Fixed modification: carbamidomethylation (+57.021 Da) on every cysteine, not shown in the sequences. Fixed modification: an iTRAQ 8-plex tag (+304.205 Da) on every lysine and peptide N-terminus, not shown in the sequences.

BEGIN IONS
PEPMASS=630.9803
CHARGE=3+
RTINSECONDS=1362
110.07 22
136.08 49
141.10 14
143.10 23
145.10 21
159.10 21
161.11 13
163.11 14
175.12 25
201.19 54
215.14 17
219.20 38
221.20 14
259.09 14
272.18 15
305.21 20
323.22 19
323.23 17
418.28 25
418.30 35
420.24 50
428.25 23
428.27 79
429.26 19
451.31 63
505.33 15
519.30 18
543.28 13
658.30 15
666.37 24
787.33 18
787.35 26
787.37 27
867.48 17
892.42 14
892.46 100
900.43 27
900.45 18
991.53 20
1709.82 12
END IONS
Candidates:
- ISGSAGDVLEDDPVGR - near certain, 99%
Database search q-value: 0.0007
Protein match: Exostosin GT47 domain-containing protein (Ahy_B03g063864, A0A444ZY42)
Residues: 34-49
Observed mass: 1889.919 Da
Order not fixed by the main ion series: G3-D7, P13-G15
Explained peaks: 892.46 b7, 428.27 y4, 418.30 b1, 900.43 y8, 787.35 y7, 175.12 y1, 305.21 whole tag, 991.53 b8, 505.33 b2, 658.30 y6, 543.28 y5

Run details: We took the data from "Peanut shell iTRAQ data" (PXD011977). This sample is of Arachis hypogaea origin. Experimental condition: run type: fraction series; material: shell; extract: high-pH reversed-phase peptide fraction; itraq channels: mixed treatment conditions. Digest: trypsin. MS/MS acquired on TripleTOF 5600.